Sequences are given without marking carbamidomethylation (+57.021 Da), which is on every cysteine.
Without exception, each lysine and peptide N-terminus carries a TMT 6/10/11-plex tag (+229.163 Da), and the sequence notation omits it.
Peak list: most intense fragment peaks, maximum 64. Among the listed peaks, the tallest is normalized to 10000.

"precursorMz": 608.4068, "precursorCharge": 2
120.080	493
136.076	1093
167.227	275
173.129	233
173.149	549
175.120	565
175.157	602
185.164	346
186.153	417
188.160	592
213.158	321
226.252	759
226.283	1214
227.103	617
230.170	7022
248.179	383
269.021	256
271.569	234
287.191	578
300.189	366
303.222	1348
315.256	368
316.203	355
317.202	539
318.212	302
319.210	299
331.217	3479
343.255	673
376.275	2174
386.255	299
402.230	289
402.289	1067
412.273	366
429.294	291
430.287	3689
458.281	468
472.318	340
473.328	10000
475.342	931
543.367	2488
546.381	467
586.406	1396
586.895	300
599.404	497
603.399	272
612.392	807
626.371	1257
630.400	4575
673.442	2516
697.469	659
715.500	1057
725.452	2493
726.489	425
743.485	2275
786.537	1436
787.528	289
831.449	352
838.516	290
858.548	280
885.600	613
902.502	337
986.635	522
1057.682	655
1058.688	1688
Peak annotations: 376.275: y1 +K, 473.328: y2 +P, 586.406: y3 +L, 673.442: y4 +S, 885.600: y6 +VI, 331.217: b1 +T, 430.287: b2 +V, 543.367: b3 +I, 630.400: b4 +S, 743.485: b5 +L, 412.273: b2-H2O, 612.392: b4-H2O, 303.222: a1, 402.289: a2, 599.404: p-H2O^2, 185.164: internal VI-CO, 213.158: internal VI, 300.189: internal VIS, 230.170: whole tag
Top candidate: TVISLPK
Assignment confidence: firm
Could also be: n/a
Modified residues: only the fixed ones; Chemical formula: C51[13C]8H104N10[15N]2O14; Calculated mass: 1214.8004 Da; Error: -1.1 ppm; Intensity explained: 63%; Organism: Homo sapiens

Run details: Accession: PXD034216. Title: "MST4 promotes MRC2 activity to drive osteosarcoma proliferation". The sample derives from Homo sapiens. The digesting enzyme was trypsin. Spectra from Orbitrap Fusion, fragmentation method HCD.